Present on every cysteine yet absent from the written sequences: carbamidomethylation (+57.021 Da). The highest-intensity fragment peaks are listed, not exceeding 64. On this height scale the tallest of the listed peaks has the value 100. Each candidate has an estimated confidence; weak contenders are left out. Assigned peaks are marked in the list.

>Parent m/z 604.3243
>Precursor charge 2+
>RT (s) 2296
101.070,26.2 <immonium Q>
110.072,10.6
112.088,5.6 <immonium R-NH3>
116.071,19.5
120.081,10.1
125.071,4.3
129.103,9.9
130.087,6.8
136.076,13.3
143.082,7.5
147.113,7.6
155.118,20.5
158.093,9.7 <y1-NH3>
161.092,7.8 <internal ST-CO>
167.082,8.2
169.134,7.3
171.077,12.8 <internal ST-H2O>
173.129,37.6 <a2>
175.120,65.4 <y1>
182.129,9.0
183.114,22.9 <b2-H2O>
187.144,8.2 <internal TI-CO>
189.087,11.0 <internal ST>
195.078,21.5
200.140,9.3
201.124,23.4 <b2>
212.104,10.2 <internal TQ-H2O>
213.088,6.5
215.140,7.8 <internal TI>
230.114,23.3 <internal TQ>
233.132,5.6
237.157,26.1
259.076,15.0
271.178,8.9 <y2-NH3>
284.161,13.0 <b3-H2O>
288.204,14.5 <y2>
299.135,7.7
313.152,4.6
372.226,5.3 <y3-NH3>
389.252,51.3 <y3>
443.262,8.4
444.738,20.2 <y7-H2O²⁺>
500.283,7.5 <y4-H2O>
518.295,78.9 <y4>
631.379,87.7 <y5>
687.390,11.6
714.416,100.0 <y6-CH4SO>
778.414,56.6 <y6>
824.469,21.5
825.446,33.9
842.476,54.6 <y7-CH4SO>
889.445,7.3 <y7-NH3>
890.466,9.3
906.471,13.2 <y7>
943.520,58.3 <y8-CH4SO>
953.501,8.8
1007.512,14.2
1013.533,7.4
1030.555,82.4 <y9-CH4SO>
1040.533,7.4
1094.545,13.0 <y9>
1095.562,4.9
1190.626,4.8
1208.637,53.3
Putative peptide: ISTQM[Oxidation]IETIR (0.99)
PTMs: oxidation on M5
Chemical formula: C50H90N14O18S
Monoisotopic mass: 1206.6278 Da
Share of listed intensity explained: 69%
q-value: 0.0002
Order taken from the database: none

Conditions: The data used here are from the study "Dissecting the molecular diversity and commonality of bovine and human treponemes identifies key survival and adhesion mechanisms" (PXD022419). Cell pellets lysed in SDS/DTT with heating and sonication, FASP digestion with trypsin, desalted; nanoLC on a 50 cm C18 column with a 90 min gradient; Q Exactive data-dependent top-10 HCD. Sample conditions: organism: Treponema sp. T19; material: cell pellet. The protein sample was treated with trypsin for digestion. Run on Q Exactive.